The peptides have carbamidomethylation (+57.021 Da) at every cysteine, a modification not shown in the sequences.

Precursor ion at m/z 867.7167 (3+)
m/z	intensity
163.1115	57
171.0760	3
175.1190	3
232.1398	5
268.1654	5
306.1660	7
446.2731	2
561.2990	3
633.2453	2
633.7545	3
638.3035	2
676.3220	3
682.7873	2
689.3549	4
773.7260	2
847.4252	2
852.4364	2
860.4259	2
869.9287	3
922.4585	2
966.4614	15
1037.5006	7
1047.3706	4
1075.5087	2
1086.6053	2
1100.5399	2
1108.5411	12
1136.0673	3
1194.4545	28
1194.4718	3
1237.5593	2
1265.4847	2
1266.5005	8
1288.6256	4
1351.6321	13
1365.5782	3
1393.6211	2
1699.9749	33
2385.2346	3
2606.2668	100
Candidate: [-17.0265]-QMREM[+15.9949]EENFAVEAANYQDTIGR
P(correct): 55%
Close rivals: [-17.0265]-QM[+15.9949]REMEENFAVEAANYQDTIGR - 40%
The doubt is over which residue is modified.
Source protein: Vimentin (VIM, P08670) | Precursor neutral mass: 2600.128 Da
Fragment matches for the leading candidate:
- y1+, 175.1190
- y2+, 232.1398
- y4+, 446.2731
- y5+, 561.2990
- y6+, 689.3549
- y7+, 852.4364
- y8+, 966.4614
- y9+, 1037.5006
- y10+, 1108.5411
- y11+, 1237.5593
- b8+, 1047.3706
- b9+, 1194.4545
- b10+, 1265.4847
- b10++, 633.2453
- b11++, 682.7873

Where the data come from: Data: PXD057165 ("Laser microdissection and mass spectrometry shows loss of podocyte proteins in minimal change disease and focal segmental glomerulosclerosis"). The origin of the sample is Homo sapiens. FFPE kidney sections on PEN slides, deparaffinized; glomeruli laser-microdissected; proteins extracted by heating at 98°C in Tris/zwittergent, reduced with TCEP, alkylated with iodoacetamide, digested with trypsin/LysC; label-free LC-MS/MS on Q Exactive. Experimental condition: material: kidney glomeruli (laser-microdissected, FFPE biopsy); clinical group: primary focal segmental glomerulosclerosis. Digestion of the proteins employed trypsin. Acquisition was done on Q Exactive.